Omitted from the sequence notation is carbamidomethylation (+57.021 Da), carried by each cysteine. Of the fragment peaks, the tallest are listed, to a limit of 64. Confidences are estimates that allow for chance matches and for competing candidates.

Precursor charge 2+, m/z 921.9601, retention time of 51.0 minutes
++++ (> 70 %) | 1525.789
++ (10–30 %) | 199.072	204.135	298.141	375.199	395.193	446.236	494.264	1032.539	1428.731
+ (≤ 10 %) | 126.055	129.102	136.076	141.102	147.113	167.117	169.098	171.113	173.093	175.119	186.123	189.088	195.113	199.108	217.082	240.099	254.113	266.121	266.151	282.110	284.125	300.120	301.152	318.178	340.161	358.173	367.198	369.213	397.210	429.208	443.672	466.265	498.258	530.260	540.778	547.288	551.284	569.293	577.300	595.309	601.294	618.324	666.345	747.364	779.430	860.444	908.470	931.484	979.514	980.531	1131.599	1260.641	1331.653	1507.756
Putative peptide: DTTPPAEVTALEATAGNGK
P(correct): 0.99
Other candidates: none
PTMs: none
Elemental formula: C77H127N21O31
Theoretical neutral mass: 1841.9007 Da
Precursor error: +2.7 ppm
Matched intensity: 84%
Backbone bonds with an ion: 17 of 18
Protein match: Fibronectin type-III domain-containing protein (HMPREF9195_00674, A0AA87NW58)
Neutral mass: 1841.906 Da
Order not shown by the fragments: D1-T2
Peaks accounted for: {"y_1 +K": 147.113, "y_2 +G": 204.135, "y_3 +N": 318.178, "y_4 +G": 375.199, "y_5 +A": 446.236, "y_6 +T": 547.288, "y_7 +A": 618.324, "y_8 +E": 747.364, "y_9 +L": 860.444, "y_10 +A": 931.484, "y_11 +T": 1032.539, "y_12 +V": 1131.599, "y_13 +E": 1260.641, "y_14++ +A": 666.345, "y_15 +P": 1428.731, "y_16 +P": 1525.789, "b_2 +DT": 217.082, "y_1-H2O": 129.102, "y_2-H2O": 186.123, "y_3-NH3": 301.152, "y_4-NH3": 358.173, "y_5-NH3": 429.208, "y_6-NH3": 530.260, "y_7-NH3": 601.294, "b_2-H2O": 199.072, "b_3-H2O": 300.120, "a_2": 189.088, "PA-CO internal": 141.102, "PP-CO internal": 167.117, "PA internal": 169.098, "TP-CO internal": 171.113, "TA internal": 173.093, "PP internal": 195.113, "TP internal": 199.108, "PPA internal": 266.151, "PAE internal": 298.141, "TPPA internal": 367.198, "PPAE internal": 395.193, "TTPP internal": 397.210, "PPAEV internal": 494.264, "PAEVT internal": 498.258, "PAEVTA internal": 569.293, "PPAEVT internal": 595.309}

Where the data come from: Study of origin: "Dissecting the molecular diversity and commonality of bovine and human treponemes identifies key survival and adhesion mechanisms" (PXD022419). Recorded for this sample: material: cell pellet. Protein digestion was performed with trypsin. What were the spectra measured on? Q Exactive.